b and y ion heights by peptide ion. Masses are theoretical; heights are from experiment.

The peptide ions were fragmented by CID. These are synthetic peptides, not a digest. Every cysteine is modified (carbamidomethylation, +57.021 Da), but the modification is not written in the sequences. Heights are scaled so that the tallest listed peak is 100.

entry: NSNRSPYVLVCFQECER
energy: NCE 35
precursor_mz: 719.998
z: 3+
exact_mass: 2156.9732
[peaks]
- 202.082:1 b2
- 232.600:1 y3++
- 280.133:1 b5++
- 297.121:3 y4++
- 304.162:6 y2
- 316.125:4 b3
- 328.659:6 b6++
- 361.150:2 y5++
- 410.191:7 b7++
- 434.685:11 y6++
- 459.725:18 b8++
- 464.192:37 y3
- 472.226:12 b4
- 514.700:41 y7++
- 516.267:94 b9++
- 559.258:13 b5
- 564.234:32 y8++
- 565.801:100 b10++
- 593.235:65 y4
- 620.776:36 y9++
- 645.817:85 b11++
- 656.311:32 b6
- 751.842:15 y11++
- 783.380:82 b13++
- 800.368:11 y12++
- 819.374:12 b7
- 843.884:10 y13++
- 868.362:58 y6
- 918.443:31 b8
- 921.935:11 y14++
- 927.917:30 b15++
- 978.956:12 y15++
- 992.438:67 b16++
- 1022.472:3 y16++
- 1028.392:98 y7
- 1031.527:30 b9
- 1127.461:28 y8
- 1130.595:25 b10
- 1240.545:9 y9
- 1290.626:6 b11
- 1339.613:1 y10
- 1437.694:2 b12
- 1599.729:1 y12
$$$$

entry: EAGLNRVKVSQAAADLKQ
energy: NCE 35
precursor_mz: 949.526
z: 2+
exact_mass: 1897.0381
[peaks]
- 275.171:2 y2
- 371.193:3 b4
- 388.255:13 y3
- 466.246:1 y9++
- 484.288:1 b9++
- 485.235:1 b5
- 503.282:4 y4
- 574.320:4 y5
- 591.833:1 b11++
- 627.352:2 b12++
- 629.362:1 y12++
- 641.337:8 b6
- 645.357:5 y6
- 662.870:2 b13++
- 698.389:5 b14++
- 707.412:1 y13++
- 716.394:4 y7
- 740.405:12 b7
- 755.902:42 b15++
- 764.434:1 y14++
- 812.444:18 b16++
- 820.976:2 y15++
- 844.452:1 y8
- 849.487:6 y16++
- 868.500:21 b8
- 876.492:100 b17++
- 885.005:16 y17++
- 931.484:44 y9
- 967.568:21 b9
- 1030.553:7 y10
- 1054.600:4 b10
- 1158.648:5 y11
- 1182.659:10 b11
- 1253.696:14 b12
- 1257.716:3 y12
- 1324.733:13 b13
- 1395.770:13 b14
- 1413.817:2 y13
- 1510.797:48 b15
- 1527.860:1 y14
- 1623.881:12 b16
- 1640.944:1 y15
- 1697.966:1 y16
- 1751.976:1 b17
$$$$

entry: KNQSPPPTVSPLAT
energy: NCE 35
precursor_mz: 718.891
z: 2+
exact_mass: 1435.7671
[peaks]
- 243.145:2 b2
- 304.187:1 y3
- 371.204:1 b3
- 375.201:1 b7++
- 401.239:20 y4
- 458.236:20 b4
- 475.259:1 b9++
- 488.271:31 y5
- 518.775:1 b10++
- 555.289:4 b5
- 567.301:2 b11++
- 587.340:2 y6
- 623.843:23 b12++
- 652.341:5 b6
- 659.362:100 b13++
- 688.388:7 y7
- 749.394:1 b7
- 785.440:4 y8
- 850.442:4 b8
- 882.493:7 y9
- 949.510:63 b9
- 979.546:40 y10
- 1036.542:41 b10
- 1066.578:3 y11
- 1133.595:1 b11
- 1194.636:1 y12
- 1246.679:4 b12
- 1308.679:1 y13
- 1317.716:1 b13
$$$$

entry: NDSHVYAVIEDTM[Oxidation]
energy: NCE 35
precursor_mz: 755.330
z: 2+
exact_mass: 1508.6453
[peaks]
- 230.077:1 b2
- 267.101:9 y2
- 317.109:1 b3
- 382.128:10 y3
- 394.172:1 b7++
- 454.168:1 b4
- 500.248:1 b9++
- 511.170:22 y4
- 553.237:7 b5
- 597.279:1 y10++
- 622.283:4 b11++
- 624.255:76 y5
- 640.795:2 y11++
- 672.807:22 b12++
- 698.308:2 y12++
- 716.300:11 b6
- 723.323:26 y6
- 787.337:17 b7
- 794.360:8 y7
- 886.405:100 b8
- 957.423:5 y8
- 999.489:73 b9
- 1056.492:1 y9
- 1128.532:29 b10
- 1193.551:1 y10
- 1243.559:12 b11
- 1280.583:1 y11
- 1344.607:16 b12
$$$$

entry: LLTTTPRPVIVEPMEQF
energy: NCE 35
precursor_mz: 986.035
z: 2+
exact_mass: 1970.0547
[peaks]
- 294.145:2 y2
- 328.223:1 b3
- 423.187:2 y3
- 429.271:1 b4
- 490.300:1 b9++
- 530.318:2 b5
- 554.228:1 y4
- 596.377:1 b11++
- 627.371:1 b6
- 651.281:71 y5
- 660.898:1 b12++
- 709.424:1 b13++
- 721.379:5 y12++
- 771.903:4 y13++
- 774.945:1 b14++
- 780.323:18 y6
- 783.472:8 b7
- 822.427:4 y14++
- 839.466:9 b15++
- 872.951:15 y15++
- 879.392:7 y7
- 880.525:4 b8
- 903.495:31 b16++
- 929.493:1 y16++
- 979.594:1 b9
- 992.476:1 y8
- 1091.544:1 y9
- 1092.678:20 b10
- 1188.597:5 y10
- 1191.746:45 b11
- 1320.789:100 b12
- 1344.698:1 y11
- 1417.841:1 b13
- 1441.751:22 y12
- 1542.798:4 y13
- 1548.882:6 b14
- 1643.846:1 y14
- 1677.924:11 b15
- 1744.894:1 y15
- 1805.983:1 b16
$$$$

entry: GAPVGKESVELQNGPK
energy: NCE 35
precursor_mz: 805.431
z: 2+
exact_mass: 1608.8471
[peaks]
- 226.119:1 b3
- 244.166:3 y2
- 301.187:1 y3
- 325.187:1 b4
- 382.208:1 b5
- 413.227:1 b9++
- 415.230:1 y4
- 477.748:2 b10++
- 486.261:1 y9++
- 510.303:2 b6
- 534.290:1 b11++
- 543.289:1 y5
- 550.783:1 y10++
- 598.320:1 b12++
- 639.346:5 b7
- 643.341:1 y12++
- 655.341:1 b13++
- 656.373:19 y6
- 683.852:4 b14++
- 726.378:1 b8
- 732.378:1 b15++
- 741.402:12 y14++
- 785.415:1 y7
- 825.446:1 b9
- 884.484:1 y8
- 954.489:100 b10
- 971.516:1 y9
- 1067.573:1 b11
- 1100.558:1 y10
- 1195.632:1 b12
- 1285.675:1 y12
- 1366.696:14 b14
- 1384.743:1 y13
- 1463.749:1 b15
- 1481.796:1 y14
$$$$

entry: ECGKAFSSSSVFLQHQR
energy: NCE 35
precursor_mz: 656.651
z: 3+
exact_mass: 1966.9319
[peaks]
- 220.622:2 y3++
- 238.102:2 b4++
- 284.651:2 y4++
- 290.081:4 b2
- 303.178:24 y2
- 341.193:13 y5++
- 347.102:3 b3
- 347.155:3 b6++
- 414.727:23 y6++
- 434.187:2 b8++
- 440.236:40 y3
- 464.262:11 y7++
- 475.197:2 b4
- 477.703:5 b9++
- 507.778:5 y8++
- 521.219:9 b10++
- 546.234:4 b5
- 551.294:9 y9++
- 568.295:41 y4
- 570.753:15 b11++
- 594.810:7 y10++
- 638.326:100 y11++
- 681.379:35 y5
- 693.302:2 b6
- 700.829:5 b13++
- 711.860:21 y12++
- 747.378:85 y13++
- 811.426:19 y14++
- 828.448:61 y6
- 833.388:27 b15++
- 839.937:24 y15++
- 867.367:5 b8
- 897.417:8 b16++
- 919.952:6 y16++
- 927.516:12 y7
- 954.399:6 b9
- 1014.548:4 y8
- 1041.431:5 b10
- 1101.580:2 y9
- 1140.499:8 b11
- 1188.612:2 y10
- 1275.644:1 y11
- 1287.567:2 b12
- 1400.651:1 b13
- 1493.750:1 y13
- 1621.844:1 y14
$$$$

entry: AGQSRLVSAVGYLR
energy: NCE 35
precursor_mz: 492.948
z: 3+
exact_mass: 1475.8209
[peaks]
- 175.119:1 y1
- 226.137:1 y3++
- 250.632:1 b5++
- 257.124:1 b3
- 288.203:3 y2
- 304.182:7 y5++
- 307.174:2 b6++
- 339.700:2 y6++
- 344.156:1 b4
- 356.709:18 b7++
- 383.216:12 y7++
- 400.225:6 b8++
- 432.751:3 y8++
- 435.743:58 b9++
- 451.266:18 y3
- 485.277:77 b10++
- 500.258:4 b5
- 508.288:100 y4
- 513.788:19 b11++
- 567.343:1 y10++
- 595.320:4 b12++
- 607.356:26 y5
- 610.859:7 y11++
- 613.342:3 b6
- 651.862:4 b13++
- 674.888:4 y12++
- 678.393:5 y6
- 703.399:1 y13++
- 712.410:11 b7
- 765.425:21 y7
- 799.442:3 b8
- 864.494:1 y8
- 870.479:15 b9
- 969.548:1 b10
- 977.578:1 y9
$$$$

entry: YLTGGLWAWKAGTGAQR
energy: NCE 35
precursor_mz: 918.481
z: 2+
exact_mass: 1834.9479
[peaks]
- 277.155:1 b2
- 303.178:2 y2
- 374.215:2 y3
- 378.202:3 b3
- 394.722:1 y8++
- 431.236:9 y4
- 435.224:1 b4
- 487.762:3 y9++
- 492.245:5 b5
- 523.281:6 y10++
- 532.284:14 y5
- 589.305:57 y6
- 605.329:10 b6
- 616.320:14 y11++
- 624.332:1 b11++
- 660.342:100 y7
- 672.862:4 y12++
- 701.373:10 y13++
- 703.367:4 b13++
- 729.884:38 y14++
- 780.408:87 y15++
- 788.437:75 y8
- 791.409:14 b7
- 831.425:6 b16++
- 836.950:10 y16++
- 862.446:26 b8
- 974.517:99 y9
- 1045.554:85 y10
- 1048.525:20 b9
- 1176.620:12 b10
- 1231.633:81 y11
- 1247.657:25 b11
- 1304.679:5 b12
- 1344.717:8 y12
- 1401.739:8 y13
- 1405.726:8 b13
- 1458.760:9 y14
- 1533.785:1 b15
- 1559.808:11 y15
- 1661.844:7 b16
- 1672.892:1 y16
$$$$

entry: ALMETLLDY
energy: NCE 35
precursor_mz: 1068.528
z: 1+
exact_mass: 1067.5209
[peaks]
- 297.108:1 y2
- 316.169:1 b3
- 410.192:1 y3
- 445.212:4 b4
- 523.276:2 y4
- 546.259:11 b5
- 624.324:7 y5
- 659.343:79 b6
- 753.367:5 y6
- 772.427:98 b7
- 884.407:6 y7
- 887.454:100 b8
- 997.491:1 y8
$$$$

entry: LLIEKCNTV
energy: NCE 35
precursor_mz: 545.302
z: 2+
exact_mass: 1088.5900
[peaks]
- 219.134:4 y2
- 227.175:47 b2
- 299.202:1 b5++
- 311.155:1 y5++
- 333.177:1 y3
- 340.259:13 b3
- 379.217:1 b6++
- 432.218:62 y7++
- 436.239:2 b7++
- 469.302:21 b4
- 486.763:64 b8++
- 488.760:6 y8++
- 493.208:3 y4
- 597.397:3 b5
- 621.302:20 y5
- 750.345:45 y6
- 757.428:3 b6
- 863.429:100 y7
- 871.471:9 b7
- 972.518:6 b8
- 976.513:2 y8
$$$$

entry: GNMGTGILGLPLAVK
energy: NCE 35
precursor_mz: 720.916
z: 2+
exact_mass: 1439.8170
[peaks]
- 246.181:2 y2
- 303.112:2 b3
- 317.218:4 y3
- 349.234:1 y7++
- 360.134:1 b4
- 430.302:1 y4
- 461.181:4 b5
- 462.318:1 y9++
- 490.829:1 y10++
- 518.203:1 b6
- 527.355:60 y5
- 541.353:1 y11++
- 631.287:5 b7
- 635.384:15 y13++
- 640.439:16 y6
- 692.405:2 y14++
- 697.461:100 y7
- 744.371:10 b8
- 801.392:4 b9
- 810.545:63 y8
- 914.476:17 b10
- 923.629:9 y9
- 980.650:23 y10
- 1011.529:1 b11
- 1081.698:7 y11
- 1124.613:3 b12
- 1138.719:10 y12
- 1195.650:4 b13
- 1269.760:1 y13
- 1294.719:9 b14
$$$$